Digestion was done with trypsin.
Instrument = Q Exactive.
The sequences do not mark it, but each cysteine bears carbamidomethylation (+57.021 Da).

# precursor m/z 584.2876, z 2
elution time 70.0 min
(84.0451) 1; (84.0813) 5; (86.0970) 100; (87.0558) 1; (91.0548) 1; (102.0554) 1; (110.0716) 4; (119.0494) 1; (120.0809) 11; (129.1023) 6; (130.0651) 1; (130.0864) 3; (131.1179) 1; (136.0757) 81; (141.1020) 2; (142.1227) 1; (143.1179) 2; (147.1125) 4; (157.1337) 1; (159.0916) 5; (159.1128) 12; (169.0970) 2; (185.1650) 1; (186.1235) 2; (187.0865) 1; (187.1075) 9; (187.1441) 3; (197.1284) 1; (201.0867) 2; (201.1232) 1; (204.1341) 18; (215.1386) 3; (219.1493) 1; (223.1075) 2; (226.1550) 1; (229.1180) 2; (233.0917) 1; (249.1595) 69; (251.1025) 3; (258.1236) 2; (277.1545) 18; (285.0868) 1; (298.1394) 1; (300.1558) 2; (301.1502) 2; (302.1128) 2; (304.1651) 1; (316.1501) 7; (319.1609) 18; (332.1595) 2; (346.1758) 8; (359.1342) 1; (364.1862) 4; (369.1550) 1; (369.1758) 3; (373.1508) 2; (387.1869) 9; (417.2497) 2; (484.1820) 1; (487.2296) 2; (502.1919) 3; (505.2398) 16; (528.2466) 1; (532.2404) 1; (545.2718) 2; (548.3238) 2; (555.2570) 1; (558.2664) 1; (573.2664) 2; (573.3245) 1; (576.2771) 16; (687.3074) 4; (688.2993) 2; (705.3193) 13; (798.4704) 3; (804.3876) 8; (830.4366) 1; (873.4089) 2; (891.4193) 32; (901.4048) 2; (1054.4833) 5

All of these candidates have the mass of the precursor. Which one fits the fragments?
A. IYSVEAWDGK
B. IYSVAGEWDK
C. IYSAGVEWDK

Best fit: A
b and y ion matches: 11 for A, 7 for B and 6 for C.

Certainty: high
Annotated peaks: 86.0970 = imm L/I | 136.0757 = imm Y | 249.1595 = a2 | 891.4193 = y8 | 277.1545 = b2 | 204.1341 = y2 | 319.1609 = y3 | 576.2771 = y5 | 505.2398 = y4 | 705.3193 = y6 | 187.1075 = y2-NH3 | 387.1869 = internal SVEA | 804.3876 = y7 | 346.1758 = b3-H2O | 316.1501 = internal SVE | 129.1023 = y1-H2O | 159.0916 = imm W | 1054.4833 = y9 | 84.0813 = imm K-NH3 | 364.1862 = b3 | 687.3074 = y6-H2O | 147.1125 = y1 | 251.1025 = internal YS | 502.1919 = internal EAWD | 130.0864 = y1-NH3 | 223.1075 = internal YS-CO | 186.1235 = y2-H2O | 300.1558 = internal VEA | 302.1128 = internal WD | 373.1508 = internal AWD | 201.0867 = internal EA | 301.1502 = y3-H2O | 258.1236 = internal AW | 487.2296 = y4-H2O | 688.2993 = y6-NH3 | 229.1180 = internal VE | 873.4089 = y8-H2O | 201.1232 = internal VE-CO | 558.2664 = y5-H2O | 84.0451 = imm E-H2O | 298.1394 = internal SVE-H2O | 359.1342 = internal WDG | 102.0554 = imm E | 233.0917 = internal YS-H2O